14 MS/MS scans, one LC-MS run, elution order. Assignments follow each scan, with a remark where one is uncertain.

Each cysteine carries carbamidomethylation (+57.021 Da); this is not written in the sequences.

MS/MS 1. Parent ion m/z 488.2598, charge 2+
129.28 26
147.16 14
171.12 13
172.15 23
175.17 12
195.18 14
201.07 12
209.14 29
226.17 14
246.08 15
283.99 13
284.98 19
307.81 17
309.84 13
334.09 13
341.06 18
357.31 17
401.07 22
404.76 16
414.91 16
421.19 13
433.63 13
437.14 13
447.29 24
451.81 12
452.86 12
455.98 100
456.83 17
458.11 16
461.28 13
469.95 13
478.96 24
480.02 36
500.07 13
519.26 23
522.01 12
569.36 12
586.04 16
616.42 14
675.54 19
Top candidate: GNEGVTATVK
ID confidence: moderate
Other contenders: n/a
Ions assigned:
* 147.16 = y1
* 172.15 = b2
* 246.08 = y2
* 283.99 = b3-NH3
* 309.84 = y6(2+)
* 341.06 = b4-NH3
* 519.26 = y5
* 675.54 = y7

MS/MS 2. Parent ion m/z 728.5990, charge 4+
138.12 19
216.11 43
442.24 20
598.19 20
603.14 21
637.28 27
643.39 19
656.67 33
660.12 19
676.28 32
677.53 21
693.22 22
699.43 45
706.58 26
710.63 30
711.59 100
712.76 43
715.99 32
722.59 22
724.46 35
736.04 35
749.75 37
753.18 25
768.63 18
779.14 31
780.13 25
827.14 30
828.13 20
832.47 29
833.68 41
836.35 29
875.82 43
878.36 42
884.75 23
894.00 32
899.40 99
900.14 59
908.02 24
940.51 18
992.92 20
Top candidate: no peptide assigned

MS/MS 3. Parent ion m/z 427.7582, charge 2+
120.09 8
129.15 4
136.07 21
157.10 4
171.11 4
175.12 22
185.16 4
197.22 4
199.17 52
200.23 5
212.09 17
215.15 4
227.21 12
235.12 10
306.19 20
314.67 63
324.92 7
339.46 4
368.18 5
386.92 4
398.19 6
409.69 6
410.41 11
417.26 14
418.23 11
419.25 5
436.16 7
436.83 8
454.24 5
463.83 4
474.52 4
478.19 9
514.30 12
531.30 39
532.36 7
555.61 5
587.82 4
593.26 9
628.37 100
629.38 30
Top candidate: ILPNIER
ID confidence: moderate
Other contenders: n/a
Ions assigned:
* 157.10 = y1-H2O
* 175.12 = y1
* 199.17 = a2
* 227.21 = b2
* 306.19 = b3-H2O
* 314.67 = y5(2+)
* 417.26 = y3
* 514.30 = y4-NH3
* 531.30 = y4
* 532.36 = y4 13C
* 628.37 = y5
* 629.38 = y5 13C

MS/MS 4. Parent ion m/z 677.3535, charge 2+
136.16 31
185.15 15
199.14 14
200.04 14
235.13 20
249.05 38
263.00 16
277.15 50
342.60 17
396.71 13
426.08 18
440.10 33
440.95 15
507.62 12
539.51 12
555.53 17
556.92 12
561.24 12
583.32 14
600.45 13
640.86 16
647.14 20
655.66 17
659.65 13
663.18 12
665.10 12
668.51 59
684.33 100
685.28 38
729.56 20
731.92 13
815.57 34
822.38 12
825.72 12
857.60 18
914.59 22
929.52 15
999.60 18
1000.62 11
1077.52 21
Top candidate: LYYVMPGGQAVR
ID confidence: moderate
Other contenders: n/a
Ions assigned:
* 136.16 = Y immonium
* 249.05 = a2
* 277.15 = b2
* 342.60 = y7(2+)
* 440.10 = b3
* 539.51 = y10(2+) or b4
* 668.51 = precursor-H2O(2+)
* 684.33 = y7
* 685.28 = y7 13C
* 815.57 = y8
* 914.59 = y9
* 1077.52 = y10

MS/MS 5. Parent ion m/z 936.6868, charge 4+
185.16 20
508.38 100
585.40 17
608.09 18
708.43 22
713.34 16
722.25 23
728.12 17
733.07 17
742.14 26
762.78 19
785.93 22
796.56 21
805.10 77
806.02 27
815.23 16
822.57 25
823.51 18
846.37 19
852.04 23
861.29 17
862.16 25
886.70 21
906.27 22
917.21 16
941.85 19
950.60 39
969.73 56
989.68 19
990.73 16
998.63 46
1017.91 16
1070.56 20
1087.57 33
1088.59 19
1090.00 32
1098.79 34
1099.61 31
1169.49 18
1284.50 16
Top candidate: unidentified

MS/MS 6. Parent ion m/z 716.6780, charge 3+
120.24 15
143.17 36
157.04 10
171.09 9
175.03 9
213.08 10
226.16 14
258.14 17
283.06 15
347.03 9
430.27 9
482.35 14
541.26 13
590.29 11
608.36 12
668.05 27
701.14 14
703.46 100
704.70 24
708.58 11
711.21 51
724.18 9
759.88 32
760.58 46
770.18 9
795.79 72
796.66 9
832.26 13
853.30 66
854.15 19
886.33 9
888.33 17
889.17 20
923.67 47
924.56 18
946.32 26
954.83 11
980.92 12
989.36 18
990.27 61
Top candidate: RIADGSSTLETAGADLDAGDGR
ID confidence: weak
Other contenders: n/a
Ions assigned:
* 157.04 = y1-H2O
* 171.09 = b3(2+)
* 175.03 = y1
* 347.03 = y3
* 590.29 = y6
* 703.46 = y7
* 889.17 = y9
* 946.32 = y10

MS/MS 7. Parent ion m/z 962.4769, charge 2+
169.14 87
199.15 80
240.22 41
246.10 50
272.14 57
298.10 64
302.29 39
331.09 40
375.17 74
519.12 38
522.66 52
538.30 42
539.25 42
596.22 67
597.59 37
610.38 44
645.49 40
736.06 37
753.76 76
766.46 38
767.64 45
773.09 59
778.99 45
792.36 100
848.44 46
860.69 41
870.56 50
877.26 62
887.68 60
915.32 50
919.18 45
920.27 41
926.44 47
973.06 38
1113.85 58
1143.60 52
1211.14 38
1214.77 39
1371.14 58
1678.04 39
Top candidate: none found

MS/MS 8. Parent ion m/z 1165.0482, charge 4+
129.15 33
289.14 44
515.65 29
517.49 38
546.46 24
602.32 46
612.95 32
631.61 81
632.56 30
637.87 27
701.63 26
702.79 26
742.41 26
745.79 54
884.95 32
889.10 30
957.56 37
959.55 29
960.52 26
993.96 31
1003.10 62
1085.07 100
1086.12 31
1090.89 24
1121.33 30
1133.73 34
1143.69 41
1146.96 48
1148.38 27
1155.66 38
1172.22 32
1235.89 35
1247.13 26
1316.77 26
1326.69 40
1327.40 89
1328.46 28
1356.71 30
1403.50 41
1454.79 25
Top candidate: unassigned

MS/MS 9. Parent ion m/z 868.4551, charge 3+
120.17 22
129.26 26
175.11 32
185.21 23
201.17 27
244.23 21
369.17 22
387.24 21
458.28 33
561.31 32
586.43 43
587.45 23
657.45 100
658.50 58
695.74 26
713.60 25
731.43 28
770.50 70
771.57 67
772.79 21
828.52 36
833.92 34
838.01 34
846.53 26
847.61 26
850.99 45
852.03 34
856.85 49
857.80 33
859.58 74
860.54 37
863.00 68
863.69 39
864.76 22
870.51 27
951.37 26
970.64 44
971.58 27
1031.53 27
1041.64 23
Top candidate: EVASKTNDIAGDGTTTATVLAQAIVR isolated at M+1
ID confidence: strong
Other contenders: n/a
Ions assigned:
* 175.11 = y1
* 201.17 = a2
* 369.17 = b4-H2O
* 387.24 = y3 or b4
* 458.28 = y4
* 586.43 = y5
* 657.45 = y6
* 770.50 = y7
* 870.51 = y18-H2O(2+)
* 970.64 = y9
* 971.58 = y9 13C
* 1041.64 = y10

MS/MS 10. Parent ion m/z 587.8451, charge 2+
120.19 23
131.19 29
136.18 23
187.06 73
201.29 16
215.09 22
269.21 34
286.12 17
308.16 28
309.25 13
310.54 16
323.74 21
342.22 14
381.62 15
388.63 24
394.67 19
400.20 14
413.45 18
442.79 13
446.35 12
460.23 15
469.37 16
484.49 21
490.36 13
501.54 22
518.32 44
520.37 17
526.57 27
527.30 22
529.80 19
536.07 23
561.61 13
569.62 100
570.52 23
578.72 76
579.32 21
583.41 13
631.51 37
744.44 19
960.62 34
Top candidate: TLDTLLPFVR
ID confidence: moderate
Other contenders: n/a
Ions assigned:
* 120.19 = F immonium
* 187.06 = a2
* 215.09 = b2
* 518.32 = y4
* 578.72 = precursor-H2O(2+)
* 631.51 = y5
* 744.44 = y6
* 960.62 = y8

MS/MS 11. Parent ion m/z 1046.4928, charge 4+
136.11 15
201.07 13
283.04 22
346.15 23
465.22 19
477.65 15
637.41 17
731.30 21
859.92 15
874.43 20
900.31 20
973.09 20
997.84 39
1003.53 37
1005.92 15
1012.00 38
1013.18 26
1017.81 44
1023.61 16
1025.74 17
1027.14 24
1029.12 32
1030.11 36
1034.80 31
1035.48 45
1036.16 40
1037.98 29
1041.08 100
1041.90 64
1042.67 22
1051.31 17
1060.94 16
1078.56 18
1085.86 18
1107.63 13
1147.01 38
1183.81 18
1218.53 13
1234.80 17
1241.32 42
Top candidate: no reliable match

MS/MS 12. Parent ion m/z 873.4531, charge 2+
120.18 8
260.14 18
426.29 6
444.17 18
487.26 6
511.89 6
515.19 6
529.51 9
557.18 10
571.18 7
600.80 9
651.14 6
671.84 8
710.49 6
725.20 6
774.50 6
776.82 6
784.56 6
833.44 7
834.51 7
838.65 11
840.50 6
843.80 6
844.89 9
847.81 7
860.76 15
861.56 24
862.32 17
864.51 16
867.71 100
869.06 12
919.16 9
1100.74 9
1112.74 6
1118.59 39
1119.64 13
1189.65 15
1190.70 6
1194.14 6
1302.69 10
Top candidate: MGAIALAPVSMAEDLTR
ID confidence: moderate
Other contenders: n/a
Ions assigned:
* 260.14 = b3
* 426.29 = b5-H2O
* 444.17 = b5
* 487.26 = y4-NH3
* 557.18 = b6
* 864.51 = precursor-H2O(2+)
* 1118.59 = y10
* 1119.64 = y10 13C
* 1189.65 = y11
* 1190.70 = y11 13C
* 1302.69 = y12

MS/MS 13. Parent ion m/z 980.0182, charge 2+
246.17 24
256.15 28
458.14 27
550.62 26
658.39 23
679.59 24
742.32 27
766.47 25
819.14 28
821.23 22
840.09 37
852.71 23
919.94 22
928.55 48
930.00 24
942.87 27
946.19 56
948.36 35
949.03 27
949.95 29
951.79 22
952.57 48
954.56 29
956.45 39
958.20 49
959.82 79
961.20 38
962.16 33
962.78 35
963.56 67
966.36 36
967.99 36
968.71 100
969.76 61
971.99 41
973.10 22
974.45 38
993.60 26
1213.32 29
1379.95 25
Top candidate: no peptide assigned

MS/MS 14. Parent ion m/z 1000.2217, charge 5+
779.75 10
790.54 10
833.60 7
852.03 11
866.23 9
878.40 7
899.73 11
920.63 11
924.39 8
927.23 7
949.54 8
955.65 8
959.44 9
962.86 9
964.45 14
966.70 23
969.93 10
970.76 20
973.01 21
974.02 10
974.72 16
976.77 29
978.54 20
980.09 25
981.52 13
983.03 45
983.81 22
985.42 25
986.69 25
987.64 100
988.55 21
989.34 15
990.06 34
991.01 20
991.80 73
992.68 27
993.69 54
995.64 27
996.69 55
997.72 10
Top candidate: no confident match

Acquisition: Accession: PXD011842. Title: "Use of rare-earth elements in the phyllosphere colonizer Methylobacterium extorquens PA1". The sample was obtained from Methylorubrum extorquens PA1. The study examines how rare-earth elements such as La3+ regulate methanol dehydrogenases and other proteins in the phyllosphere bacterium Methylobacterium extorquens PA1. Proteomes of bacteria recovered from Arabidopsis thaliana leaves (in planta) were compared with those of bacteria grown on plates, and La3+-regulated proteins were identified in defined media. Sample conditions: strain: PA1; material: bacterial cells; setting: in planta (Arabidopsis thaliana phyllosphere). Digestion was done with trypsin. Fragmentation: HCD; instrument: Orbitrap Fusion. Fragment tolerance: 0.5 m/z.